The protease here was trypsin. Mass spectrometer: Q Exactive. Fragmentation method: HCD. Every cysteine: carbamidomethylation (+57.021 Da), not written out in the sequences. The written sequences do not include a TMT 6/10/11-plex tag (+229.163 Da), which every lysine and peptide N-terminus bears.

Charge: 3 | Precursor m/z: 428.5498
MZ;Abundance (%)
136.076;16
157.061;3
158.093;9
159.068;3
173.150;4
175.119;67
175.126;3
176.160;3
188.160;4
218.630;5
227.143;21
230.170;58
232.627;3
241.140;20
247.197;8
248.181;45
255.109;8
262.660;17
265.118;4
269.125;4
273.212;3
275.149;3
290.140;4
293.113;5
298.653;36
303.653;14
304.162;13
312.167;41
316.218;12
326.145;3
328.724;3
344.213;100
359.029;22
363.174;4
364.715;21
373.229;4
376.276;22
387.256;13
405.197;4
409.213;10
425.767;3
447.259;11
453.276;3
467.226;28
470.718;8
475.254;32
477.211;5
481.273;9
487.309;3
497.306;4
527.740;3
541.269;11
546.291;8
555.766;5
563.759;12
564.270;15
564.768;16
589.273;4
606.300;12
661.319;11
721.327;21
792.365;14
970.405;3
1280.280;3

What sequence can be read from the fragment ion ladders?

Precursor record: m/z 428.5498 | charge 3+ | neutral mass 1282.628 Da.

Take water plus a proton (19.018) as the start and read the y series from the C-terminus:
y1 175.119: +156.101 = R
y2 304.162: +129.043 = E
y3 467.226: +163.064 = Y
MH+ minus the last y ion: 816.41 = residues not identified by this step

Take a proton (1.007) as the start and read the b series from the N-terminus:
b1 344.213: +343.206 = N with the terminal +229.16
b2 475.254: +131.041 = M
b3 546.291: +71.037 = A
b4 661.319: +115.028 = D

Across the two ladders, b 661.319 to the complement of y 467.226: 156.10 = R

The sequence assigned to this spectrum is NMADRYER, and its computed mass is 1282.629 Da.

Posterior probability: 0.99
Assignments: y1 +R at 175.119; y2 +E at 304.162; y3 +Y at 467.226; y4++ +R at 312.167; y6++ +AD at 405.197; y7++ +M at 470.718; b1 +N at 344.213; b2 +M at 475.254; b3 +A at 546.291; b4 +D at 661.319; b5++ +R at 409.213; y1-NH3 at 158.093; y4-NH3 at 606.300; y4-NH3++ at 303.653; y5-NH3 at 721.327; y6-NH3 at 792.365; a1 at 316.218; a2 at 447.259; internal-YE-CO at 265.118; internal-YE at 293.113; immonium Y at 136.076; cleaved tag at 230.170